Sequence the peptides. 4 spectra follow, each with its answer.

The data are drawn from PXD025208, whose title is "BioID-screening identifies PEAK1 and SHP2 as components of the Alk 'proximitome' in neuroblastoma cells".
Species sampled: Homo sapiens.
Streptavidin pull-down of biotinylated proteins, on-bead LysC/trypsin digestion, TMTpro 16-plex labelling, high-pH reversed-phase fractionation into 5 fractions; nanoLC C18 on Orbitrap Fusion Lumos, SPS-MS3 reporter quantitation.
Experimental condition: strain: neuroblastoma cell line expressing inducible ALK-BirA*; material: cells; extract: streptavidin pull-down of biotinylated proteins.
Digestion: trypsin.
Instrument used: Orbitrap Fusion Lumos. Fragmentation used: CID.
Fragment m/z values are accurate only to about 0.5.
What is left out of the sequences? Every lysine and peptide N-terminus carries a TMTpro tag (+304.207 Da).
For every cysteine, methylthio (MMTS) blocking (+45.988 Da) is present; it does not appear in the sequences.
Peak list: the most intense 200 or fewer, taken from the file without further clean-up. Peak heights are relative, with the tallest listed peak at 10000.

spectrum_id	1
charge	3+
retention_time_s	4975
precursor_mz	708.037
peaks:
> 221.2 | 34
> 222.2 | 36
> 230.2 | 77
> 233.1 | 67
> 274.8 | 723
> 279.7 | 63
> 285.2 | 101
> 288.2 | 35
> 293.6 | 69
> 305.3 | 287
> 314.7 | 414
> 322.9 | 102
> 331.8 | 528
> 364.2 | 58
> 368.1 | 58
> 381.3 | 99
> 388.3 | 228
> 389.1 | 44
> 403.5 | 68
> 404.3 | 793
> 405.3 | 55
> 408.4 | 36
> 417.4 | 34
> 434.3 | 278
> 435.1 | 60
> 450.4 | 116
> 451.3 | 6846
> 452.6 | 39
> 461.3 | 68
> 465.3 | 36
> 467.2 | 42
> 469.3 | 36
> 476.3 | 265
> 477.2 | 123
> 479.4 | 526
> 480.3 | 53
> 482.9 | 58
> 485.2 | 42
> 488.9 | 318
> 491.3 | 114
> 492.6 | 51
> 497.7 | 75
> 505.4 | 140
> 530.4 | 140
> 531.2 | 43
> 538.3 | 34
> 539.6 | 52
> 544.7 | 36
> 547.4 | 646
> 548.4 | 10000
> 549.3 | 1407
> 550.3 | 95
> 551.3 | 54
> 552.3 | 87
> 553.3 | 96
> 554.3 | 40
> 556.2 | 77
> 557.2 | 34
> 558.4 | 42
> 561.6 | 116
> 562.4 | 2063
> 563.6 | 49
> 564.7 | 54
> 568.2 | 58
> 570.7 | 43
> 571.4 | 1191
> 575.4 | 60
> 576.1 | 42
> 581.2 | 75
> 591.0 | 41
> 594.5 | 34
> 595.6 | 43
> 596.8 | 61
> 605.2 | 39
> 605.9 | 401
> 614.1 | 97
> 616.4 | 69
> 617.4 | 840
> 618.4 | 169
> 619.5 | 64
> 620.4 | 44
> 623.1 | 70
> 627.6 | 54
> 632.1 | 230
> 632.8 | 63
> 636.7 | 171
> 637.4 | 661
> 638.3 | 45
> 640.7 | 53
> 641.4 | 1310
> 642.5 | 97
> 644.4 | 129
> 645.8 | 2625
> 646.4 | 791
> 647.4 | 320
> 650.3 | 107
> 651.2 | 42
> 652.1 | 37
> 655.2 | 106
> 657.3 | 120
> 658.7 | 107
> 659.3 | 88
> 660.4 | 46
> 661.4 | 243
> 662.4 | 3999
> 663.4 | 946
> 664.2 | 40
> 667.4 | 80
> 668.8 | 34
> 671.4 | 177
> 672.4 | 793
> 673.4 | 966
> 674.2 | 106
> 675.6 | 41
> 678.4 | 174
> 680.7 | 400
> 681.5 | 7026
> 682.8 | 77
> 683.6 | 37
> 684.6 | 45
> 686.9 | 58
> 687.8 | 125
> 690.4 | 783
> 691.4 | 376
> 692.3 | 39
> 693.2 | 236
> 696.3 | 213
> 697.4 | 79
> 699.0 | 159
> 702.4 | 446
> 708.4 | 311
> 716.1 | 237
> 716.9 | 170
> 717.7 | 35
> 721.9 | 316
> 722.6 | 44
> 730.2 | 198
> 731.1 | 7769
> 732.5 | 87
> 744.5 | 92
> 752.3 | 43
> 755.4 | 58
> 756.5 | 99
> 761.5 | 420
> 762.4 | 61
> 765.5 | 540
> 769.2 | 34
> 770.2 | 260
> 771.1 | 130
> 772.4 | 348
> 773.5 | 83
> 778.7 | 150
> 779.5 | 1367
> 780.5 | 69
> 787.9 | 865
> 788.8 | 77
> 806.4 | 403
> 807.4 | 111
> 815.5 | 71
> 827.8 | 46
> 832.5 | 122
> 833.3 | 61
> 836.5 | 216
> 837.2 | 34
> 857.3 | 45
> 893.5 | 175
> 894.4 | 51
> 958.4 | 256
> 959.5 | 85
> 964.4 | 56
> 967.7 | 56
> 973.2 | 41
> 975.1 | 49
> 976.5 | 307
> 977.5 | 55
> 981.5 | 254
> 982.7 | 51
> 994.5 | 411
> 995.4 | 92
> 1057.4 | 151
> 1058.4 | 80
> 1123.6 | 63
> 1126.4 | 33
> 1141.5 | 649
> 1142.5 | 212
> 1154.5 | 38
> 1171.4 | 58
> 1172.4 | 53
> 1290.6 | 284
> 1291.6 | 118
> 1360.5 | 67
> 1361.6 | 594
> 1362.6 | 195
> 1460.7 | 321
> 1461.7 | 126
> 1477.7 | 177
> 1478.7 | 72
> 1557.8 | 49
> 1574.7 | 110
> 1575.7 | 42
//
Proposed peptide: VTWDSTFCAVNPK (almost certain, 99%)
Elemental formula: C83[13C]14H150N18[15N]4O26S2
Cleavages seen: 9 of 12
Measured neutral mass: 2121.089 Da
What each peak is: 274.8: y2++, 331.8: y3++, 404.3: b1, 405.3: b1 isotope, 434.3: y1-NH3, 435.1: y1-NH3 isotope, 451.3: y1, 488.9: b6-H2O++, 548.4: y2, 549.3: y2 isotope, 562.4: b7-H2O++, 571.4: b7++, 645.8: b8++, 662.4: y3, 672.4: b9-H2O++, 673.4: b3-H2O, 674.2: b3-H2O isotope, 681.5: b9++, 721.9: b10-H2O++, 731.1: b10++, 761.5: y4, 762.4: y4 isotope, 787.9: b11++, 806.4: b4, 807.4: b4 isotope, 836.5: b12++, 976.5: b6-H2O, 977.5: b6-H2O isotope, 981.5: y6, 982.7: y6 isotope, 994.5: b6, 995.4: b6 isotope, 1141.5: b7, 1142.5: b7 isotope, 1290.6: b8, 1291.6: b8 isotope, 1361.6: b9, 1362.6: b9 isotope, 1460.7: b10, 1461.7: b10 isotope

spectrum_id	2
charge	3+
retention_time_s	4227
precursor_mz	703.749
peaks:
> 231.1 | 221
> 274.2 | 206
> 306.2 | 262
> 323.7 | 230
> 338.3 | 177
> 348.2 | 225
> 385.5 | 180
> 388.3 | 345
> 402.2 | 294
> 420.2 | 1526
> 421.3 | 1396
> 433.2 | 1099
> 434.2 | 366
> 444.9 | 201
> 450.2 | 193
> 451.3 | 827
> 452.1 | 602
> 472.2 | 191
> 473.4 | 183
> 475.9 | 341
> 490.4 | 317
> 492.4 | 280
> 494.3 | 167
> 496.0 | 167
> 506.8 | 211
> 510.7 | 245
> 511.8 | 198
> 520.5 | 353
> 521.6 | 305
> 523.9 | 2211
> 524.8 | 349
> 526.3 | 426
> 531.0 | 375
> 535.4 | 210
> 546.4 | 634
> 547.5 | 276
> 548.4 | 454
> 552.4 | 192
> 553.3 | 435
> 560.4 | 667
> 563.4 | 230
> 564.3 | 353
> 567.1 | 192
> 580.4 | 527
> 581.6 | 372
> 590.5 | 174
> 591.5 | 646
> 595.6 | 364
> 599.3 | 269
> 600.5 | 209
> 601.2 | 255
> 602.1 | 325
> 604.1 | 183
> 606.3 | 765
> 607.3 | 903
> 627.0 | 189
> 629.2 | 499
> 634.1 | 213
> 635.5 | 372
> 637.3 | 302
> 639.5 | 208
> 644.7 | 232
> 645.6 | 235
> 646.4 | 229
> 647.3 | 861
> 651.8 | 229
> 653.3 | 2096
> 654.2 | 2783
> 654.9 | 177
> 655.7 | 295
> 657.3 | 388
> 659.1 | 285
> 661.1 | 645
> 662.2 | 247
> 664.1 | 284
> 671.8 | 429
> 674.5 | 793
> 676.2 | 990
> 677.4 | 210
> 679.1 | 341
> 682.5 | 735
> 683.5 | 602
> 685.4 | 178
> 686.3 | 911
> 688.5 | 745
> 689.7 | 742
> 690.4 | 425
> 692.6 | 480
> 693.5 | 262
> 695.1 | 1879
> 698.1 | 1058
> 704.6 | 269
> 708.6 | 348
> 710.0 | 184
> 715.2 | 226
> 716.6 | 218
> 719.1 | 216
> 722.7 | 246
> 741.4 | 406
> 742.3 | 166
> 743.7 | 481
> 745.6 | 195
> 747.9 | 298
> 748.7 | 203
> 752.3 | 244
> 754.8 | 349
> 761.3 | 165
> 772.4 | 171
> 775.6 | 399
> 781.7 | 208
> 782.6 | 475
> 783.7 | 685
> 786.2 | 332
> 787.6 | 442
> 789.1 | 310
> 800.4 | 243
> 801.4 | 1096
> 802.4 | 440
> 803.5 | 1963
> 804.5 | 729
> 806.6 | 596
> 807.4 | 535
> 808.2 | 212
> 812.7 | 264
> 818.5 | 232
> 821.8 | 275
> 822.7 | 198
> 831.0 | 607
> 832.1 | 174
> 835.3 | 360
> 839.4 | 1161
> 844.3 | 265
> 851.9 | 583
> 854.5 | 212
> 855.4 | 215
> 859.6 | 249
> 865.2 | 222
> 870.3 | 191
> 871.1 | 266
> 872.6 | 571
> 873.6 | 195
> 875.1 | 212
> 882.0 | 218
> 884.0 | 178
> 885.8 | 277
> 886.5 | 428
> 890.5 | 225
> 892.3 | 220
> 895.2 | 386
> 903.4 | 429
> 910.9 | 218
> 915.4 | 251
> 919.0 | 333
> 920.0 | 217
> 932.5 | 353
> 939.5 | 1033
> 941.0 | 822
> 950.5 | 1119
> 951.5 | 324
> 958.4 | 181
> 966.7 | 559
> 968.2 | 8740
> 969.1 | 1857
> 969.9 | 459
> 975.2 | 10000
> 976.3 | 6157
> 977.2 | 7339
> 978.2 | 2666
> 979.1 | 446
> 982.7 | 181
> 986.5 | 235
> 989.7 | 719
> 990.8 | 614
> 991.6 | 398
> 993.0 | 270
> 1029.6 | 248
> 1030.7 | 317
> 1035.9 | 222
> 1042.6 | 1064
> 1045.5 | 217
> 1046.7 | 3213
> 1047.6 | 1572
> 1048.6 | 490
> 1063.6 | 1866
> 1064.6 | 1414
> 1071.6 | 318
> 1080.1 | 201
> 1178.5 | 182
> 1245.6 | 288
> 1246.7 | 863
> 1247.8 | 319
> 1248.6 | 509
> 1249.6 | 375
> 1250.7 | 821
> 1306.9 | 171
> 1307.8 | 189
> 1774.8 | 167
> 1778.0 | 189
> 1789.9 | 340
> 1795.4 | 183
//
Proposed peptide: QLQEFIPNIKDR (almost certain, 99%)
Elemental formula: C83[13C]14H159N21[15N]4O26
Cleavages seen: 7 of 11
Measured neutral mass: 2108.225 Da
What each peak is: 433.2: b1, 434.2: b1 isotope, 523.9: y6++, 546.4: b2, 547.5: b2 isotope, 580.4: y7++, 654.2: y8++, 674.5: b3, 698.1: precursor-H2O+++, 803.5: b4, 804.5: b4 isotope, 839.4: y11++, 950.5: b5, 951.5: b5 isotope, 968.2: b11++, 1046.7: y6, 1047.6: y6 isotope, 1063.6: b6, 1064.6: b6 isotope, 1246.7: a8

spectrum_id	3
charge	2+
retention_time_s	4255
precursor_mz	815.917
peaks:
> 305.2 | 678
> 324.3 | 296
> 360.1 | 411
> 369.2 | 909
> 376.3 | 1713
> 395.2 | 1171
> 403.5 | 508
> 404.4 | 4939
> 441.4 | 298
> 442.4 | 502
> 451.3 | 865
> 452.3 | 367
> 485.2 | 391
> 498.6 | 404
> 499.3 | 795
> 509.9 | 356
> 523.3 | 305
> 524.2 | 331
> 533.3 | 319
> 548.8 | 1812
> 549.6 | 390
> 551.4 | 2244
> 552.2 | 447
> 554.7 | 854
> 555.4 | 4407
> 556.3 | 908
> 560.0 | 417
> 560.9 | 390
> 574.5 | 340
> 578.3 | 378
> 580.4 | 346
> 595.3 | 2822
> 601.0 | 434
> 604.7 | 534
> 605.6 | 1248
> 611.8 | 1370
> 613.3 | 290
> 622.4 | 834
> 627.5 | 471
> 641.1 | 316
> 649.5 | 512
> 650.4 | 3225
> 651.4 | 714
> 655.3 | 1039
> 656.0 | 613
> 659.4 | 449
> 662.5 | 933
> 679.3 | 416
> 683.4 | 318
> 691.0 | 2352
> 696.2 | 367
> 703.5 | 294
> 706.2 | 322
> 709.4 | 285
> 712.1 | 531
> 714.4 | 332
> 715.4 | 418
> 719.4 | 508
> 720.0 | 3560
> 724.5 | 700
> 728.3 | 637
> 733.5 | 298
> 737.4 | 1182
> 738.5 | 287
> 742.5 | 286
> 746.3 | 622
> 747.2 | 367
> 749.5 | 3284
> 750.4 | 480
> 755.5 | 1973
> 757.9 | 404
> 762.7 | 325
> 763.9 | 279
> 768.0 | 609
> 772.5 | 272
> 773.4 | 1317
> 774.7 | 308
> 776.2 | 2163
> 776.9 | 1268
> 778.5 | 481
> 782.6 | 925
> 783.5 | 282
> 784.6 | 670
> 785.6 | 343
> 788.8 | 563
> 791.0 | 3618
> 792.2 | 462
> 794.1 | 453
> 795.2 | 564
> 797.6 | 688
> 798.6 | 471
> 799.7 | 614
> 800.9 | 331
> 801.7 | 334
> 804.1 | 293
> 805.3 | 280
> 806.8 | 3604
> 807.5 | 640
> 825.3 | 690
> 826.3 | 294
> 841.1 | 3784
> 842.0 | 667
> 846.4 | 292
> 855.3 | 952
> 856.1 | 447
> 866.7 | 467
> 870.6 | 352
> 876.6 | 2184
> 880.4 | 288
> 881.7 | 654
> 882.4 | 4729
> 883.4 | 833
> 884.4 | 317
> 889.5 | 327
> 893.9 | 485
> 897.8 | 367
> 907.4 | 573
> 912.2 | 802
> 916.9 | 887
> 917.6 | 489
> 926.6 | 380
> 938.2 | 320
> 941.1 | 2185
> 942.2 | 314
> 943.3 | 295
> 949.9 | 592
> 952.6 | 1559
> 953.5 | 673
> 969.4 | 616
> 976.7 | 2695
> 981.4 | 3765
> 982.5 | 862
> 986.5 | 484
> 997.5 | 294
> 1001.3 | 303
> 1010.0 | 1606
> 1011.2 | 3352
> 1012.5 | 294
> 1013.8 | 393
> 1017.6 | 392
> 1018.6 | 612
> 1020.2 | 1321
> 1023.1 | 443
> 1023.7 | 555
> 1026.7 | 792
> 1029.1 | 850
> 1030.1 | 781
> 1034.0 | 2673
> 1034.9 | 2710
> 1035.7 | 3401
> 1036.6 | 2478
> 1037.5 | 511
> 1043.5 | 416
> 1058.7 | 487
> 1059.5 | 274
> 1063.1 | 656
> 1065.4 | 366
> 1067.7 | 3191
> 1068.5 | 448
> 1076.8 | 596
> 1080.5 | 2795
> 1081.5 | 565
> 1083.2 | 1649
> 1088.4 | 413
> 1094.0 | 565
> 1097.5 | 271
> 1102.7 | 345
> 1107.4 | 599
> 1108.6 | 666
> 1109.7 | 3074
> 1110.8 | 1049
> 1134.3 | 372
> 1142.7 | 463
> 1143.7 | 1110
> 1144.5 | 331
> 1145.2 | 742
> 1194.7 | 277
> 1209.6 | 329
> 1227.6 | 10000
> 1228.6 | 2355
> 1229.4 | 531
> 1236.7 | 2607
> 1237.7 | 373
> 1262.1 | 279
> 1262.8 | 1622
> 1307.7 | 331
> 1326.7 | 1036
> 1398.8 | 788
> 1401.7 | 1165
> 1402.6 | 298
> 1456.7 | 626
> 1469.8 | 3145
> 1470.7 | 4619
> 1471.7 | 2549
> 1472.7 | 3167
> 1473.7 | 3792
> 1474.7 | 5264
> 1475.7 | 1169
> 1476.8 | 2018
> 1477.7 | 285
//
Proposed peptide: VFVVGTEAEACR (almost certain, 99%)
Elemental formula: C64[13C]7H116N16[15N]2O21S2
Cleavages seen: 10 of 11
Measured neutral mass: 1629.819 Da
What each peak is: 376.3: a1, 395.2: y3, 404.4: b1, 524.2: y4, 533.3: b2-H2O, 551.4: b2, 552.2: b2 isotope, 595.3: y5, 622.4: a3, 650.4: b3, 651.4: b3 isotope, 749.5: b4, 750.4: b4 isotope, 778.5: a5, 806.8: precursor-H2O++, 825.3: y7, 826.3: y7 isotope, 882.4: y8, 883.4: y8 isotope, 889.5: b6-H2O, 981.4: y9, 982.5: y9 isotope, 1018.6: b7-H2O, 1080.5: y10, 1081.5: y10 isotope, 1227.6: y11, 1228.6: y11 isotope, 1236.7: b9, 1237.7: b9 isotope, 1307.7: b10, 1456.7: b11

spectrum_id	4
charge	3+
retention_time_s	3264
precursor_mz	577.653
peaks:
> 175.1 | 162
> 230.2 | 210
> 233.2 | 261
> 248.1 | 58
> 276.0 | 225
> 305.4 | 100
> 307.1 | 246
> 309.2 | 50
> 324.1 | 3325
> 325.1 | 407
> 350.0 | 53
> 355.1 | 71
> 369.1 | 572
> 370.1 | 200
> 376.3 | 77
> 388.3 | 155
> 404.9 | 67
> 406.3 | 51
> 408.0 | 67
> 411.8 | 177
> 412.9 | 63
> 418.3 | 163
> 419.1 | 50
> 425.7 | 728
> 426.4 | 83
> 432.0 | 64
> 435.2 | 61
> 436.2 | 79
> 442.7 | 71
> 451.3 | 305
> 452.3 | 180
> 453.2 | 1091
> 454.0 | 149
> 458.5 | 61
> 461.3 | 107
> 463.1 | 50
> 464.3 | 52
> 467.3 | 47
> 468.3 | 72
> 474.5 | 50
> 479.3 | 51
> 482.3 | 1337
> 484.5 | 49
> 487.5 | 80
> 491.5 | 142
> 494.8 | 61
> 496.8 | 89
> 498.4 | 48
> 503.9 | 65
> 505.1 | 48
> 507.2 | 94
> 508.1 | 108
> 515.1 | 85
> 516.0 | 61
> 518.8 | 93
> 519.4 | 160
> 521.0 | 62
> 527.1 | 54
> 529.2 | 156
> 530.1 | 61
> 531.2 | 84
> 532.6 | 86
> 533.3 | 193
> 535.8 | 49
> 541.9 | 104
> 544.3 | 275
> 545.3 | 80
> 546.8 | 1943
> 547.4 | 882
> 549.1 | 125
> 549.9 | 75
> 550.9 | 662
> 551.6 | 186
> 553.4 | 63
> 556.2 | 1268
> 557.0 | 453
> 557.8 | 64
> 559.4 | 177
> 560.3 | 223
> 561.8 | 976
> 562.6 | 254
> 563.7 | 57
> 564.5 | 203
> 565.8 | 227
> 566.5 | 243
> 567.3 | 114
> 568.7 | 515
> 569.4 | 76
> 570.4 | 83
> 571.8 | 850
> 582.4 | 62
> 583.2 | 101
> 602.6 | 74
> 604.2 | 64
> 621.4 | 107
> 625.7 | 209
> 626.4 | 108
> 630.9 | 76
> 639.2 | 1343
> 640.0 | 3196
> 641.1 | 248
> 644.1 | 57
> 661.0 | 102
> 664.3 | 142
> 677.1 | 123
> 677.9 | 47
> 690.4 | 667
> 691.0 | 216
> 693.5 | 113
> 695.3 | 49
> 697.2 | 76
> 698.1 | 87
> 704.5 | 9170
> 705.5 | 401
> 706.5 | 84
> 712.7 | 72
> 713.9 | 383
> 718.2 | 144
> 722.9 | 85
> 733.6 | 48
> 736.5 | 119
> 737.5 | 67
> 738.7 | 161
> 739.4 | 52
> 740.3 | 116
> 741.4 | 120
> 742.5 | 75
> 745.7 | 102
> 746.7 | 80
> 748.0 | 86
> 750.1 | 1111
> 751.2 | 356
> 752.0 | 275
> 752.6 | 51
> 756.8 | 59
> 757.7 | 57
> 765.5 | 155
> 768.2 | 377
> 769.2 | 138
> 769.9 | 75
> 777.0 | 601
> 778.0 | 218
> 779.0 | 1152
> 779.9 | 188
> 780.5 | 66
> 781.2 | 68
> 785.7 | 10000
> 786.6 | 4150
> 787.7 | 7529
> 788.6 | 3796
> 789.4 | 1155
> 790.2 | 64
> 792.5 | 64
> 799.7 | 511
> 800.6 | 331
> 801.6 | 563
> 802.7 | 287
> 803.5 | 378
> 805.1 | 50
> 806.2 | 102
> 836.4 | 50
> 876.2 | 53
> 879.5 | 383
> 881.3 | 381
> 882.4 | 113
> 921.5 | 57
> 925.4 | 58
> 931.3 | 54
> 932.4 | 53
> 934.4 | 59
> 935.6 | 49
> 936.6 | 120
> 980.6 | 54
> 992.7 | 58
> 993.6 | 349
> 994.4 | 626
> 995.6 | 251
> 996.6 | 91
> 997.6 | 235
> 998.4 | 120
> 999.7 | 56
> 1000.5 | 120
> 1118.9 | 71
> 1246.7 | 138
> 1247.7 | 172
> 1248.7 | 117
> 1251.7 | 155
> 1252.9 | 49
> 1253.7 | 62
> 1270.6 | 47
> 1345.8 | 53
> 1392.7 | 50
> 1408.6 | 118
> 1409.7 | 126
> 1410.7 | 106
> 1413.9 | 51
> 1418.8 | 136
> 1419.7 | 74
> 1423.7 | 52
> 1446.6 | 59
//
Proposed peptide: KLLEGEECR (almost certain, 99%)
Elemental formula: C61[13C]14H129N15[15N]4O22S2
Cleavages seen: 7 of 8
Measured neutral mass: 1729.937 Da
What each peak is: 307.1: y2-NH3, 324.1: y2, 453.2: y3, 454.0: y3 isotope, 482.3: b3++, 546.8: b4++, 566.5: b5-H2O++, 571.8: precursor-H2O+++, 639.2: y5, 640.0: b6++, 704.5: b7++, 768.2: y6, 769.2: y6 isotope, 779.0: b8++, 881.3: y7, 882.4: y7 isotope, 994.4: y8, 995.6: y8 isotope